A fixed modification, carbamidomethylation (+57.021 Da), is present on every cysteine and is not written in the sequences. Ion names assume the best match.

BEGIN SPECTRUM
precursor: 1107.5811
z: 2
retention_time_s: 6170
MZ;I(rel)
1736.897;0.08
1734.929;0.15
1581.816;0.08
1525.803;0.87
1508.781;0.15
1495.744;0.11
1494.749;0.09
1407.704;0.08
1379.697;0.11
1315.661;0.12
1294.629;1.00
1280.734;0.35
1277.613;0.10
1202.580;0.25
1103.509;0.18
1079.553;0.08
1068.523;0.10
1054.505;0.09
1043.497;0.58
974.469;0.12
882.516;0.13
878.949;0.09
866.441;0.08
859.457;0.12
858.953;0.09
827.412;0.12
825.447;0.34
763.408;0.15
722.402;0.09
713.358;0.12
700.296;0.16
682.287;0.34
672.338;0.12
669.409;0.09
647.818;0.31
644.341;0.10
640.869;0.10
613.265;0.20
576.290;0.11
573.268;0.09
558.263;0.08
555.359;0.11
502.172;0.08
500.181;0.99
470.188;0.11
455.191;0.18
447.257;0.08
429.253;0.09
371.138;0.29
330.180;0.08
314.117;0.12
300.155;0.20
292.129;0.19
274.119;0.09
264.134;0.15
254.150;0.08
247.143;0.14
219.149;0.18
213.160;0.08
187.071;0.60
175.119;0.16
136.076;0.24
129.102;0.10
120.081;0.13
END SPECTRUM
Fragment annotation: imm F = 120.081 | y1-H2O = 129.102 | a2 = 219.149 | b2 = 247.143 | y4-H2O = 429.253 | y4 = 447.257 | b6-H2O = 558.263 | y5 = 576.290 | b7-NH3 = 672.338 | y6 = 713.358 | y13++ = 763.408 | y7 = 827.412 | y8 = 974.469 | y9 = 1103.509 | y10 = 1202.580 | y11 = 1315.661 | y13-NH3 = 1508.781 | y13 = 1525.803
Assignment: FVAGNSLPLIVEFNHETAQK
Estimated confidence: very high
Chemical formula: C101H156N26O30
Precursor mass error: -0.2 ppm
Backbone bonds with an ion: 10 of 19
From protein: Protein disulfide-isomerase (GEV33_011482, A0A8J6HC11)
Taxon: Tenebrio molitor
Observed mass: 2213.148 Da
Order not fixed by the main ion series: F1-V2, A3-L7, P8-L9, T17-K20

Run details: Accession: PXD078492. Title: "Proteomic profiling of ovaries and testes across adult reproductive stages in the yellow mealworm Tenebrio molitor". Sample species: Tenebrio molitor. The sample: material: ovary; time: 1 days post-eclosion. The proteins were cleaved with trypsin. The instrument was Q Exactive HF, and the fragmentation method was HCD.